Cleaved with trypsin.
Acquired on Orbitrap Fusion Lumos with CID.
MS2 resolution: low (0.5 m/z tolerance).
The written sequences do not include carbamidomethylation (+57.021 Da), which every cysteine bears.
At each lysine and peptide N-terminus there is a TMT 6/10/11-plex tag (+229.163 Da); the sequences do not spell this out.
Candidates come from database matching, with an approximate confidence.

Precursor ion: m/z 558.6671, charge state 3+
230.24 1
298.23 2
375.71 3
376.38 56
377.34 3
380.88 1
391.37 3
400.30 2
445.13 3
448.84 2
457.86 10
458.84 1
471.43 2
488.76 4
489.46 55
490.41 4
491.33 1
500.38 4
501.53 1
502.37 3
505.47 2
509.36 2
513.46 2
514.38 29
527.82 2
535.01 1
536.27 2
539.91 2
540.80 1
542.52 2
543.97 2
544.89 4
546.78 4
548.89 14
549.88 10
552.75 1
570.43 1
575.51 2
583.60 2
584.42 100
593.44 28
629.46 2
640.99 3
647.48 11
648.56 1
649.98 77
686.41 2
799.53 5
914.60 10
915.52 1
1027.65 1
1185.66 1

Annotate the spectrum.
584.42  b10-H2O++
649.98  b11++
376.38  y1
489.46  y2
514.38  b8++
593.44  b10++
548.89  b9-H2O++
647.48  y4
914.60  b7
457.86  b7++
799.53  b6
490.41  y2 13C
640.99  b11-H2O++
391.37  b6-H2O++
377.34  y1 13C
502.37  b3
400.30  b6++
505.47  b8-H2O++
1027.65  b8
648.56  y4 13C
915.52  b7 13C

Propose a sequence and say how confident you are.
{"SQGPSLDLSALK": 0.99}

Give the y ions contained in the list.
y1, y2 and y4.

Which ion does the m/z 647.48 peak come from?
The m/z 647.48 peak is y4, meaning the last 4 residues (SALK), charge 1+.

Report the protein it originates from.
Formin-like protein 1 (FMNL1, O95466), residues 685 to 696.

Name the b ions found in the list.
b3, b6, b7, b8, b10 and b11.